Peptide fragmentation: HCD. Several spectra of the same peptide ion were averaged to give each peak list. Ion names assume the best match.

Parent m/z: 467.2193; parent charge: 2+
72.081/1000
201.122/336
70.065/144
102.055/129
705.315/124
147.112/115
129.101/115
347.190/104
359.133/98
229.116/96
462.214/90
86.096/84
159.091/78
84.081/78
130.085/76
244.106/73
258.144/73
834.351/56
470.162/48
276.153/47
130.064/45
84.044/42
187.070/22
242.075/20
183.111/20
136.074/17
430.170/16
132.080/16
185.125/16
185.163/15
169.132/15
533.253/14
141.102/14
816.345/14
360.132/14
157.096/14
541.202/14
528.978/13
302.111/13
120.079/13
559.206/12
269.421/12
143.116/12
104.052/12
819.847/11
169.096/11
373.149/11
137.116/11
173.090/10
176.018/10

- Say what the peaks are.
  147.11 y(1) +K, 276.15 y(2) +E, 347.19 y(3) +A, 462.21 y(4) +D, 705.32 y(6) +GW, 834.35 y(7) +E, 229.12 b(2) +VE, 129.10 y(1)-H2O, 130.09 y(1)-NH3, 816.35 y(7)-H2O, 201.12 a(2), 258.14 a(3), 187.07 internal-EG, 244.11 internal-GW, 302.11 internal-WD, 359.13 internal-GWD, 373.15 internal-EGW, 430.17 internal-GWDA, 72.08 imm. V, 84.04 imm. E-H2O, 84.08 imm. K-NH3, 102.06 imm. E, 159.09 imm. W, 360.13 internal-GWD M+1

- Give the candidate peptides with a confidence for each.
  VEGWDAEK
Confidence in the match: very strong, 99%
Other possibilities: -

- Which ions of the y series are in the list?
  y1, y2, y3, y4, y6 and y7.